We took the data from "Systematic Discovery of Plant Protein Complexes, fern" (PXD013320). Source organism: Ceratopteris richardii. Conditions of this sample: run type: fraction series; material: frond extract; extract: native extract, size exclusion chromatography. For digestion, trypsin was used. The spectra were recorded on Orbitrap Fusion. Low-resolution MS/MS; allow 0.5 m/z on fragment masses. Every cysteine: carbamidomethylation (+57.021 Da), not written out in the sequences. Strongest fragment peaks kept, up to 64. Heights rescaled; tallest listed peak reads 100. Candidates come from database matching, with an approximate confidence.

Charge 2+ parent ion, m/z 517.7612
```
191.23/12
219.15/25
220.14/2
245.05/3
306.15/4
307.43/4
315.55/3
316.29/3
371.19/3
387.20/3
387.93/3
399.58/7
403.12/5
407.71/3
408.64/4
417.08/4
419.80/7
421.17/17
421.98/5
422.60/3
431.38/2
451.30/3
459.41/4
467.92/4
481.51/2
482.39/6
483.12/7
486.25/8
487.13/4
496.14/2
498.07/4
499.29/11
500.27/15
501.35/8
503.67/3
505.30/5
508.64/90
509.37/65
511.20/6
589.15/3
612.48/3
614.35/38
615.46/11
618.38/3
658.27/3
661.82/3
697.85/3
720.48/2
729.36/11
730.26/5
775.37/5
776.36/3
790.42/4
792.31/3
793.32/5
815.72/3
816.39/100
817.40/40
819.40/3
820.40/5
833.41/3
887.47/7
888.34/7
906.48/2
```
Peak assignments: 191.23 a_2, 219.15 b_2, 306.15 b_3, 371.19 y_3-NH3, 403.12 b_4-H2O, 421.17 b_4, 421.98 b_4+i, 499.29 y_4-H2O, 500.27 y_4-NH3 or b_5-H2O, 508.64 precursor-H2O²⁺, 614.35 y_5, 615.46 y_5+i, 729.36 y_6, 730.26 y_6+i, 775.37 b_7, 776.36 b_7+i, 816.39 y_7, 817.40 y_7+i, 887.47 y_8
Hits:
#1 FASDPEQLK [0.99]
Molecular formula: C46H71N11O16
Theoretical neutral mass: 1033.5080 Da
Precursor error: -0.2 ppm
From protein: L-ascorbate peroxidase (KP509_13G046100, A0A8T2THA0)
Location: 78-86
Organism: Ceratopteris richardii
Measured neutral mass: 1033.508 Da
Peptide ends: one end was not made by the enzyme
Order not fixed by the main ion series: P5-Q7, L8-K9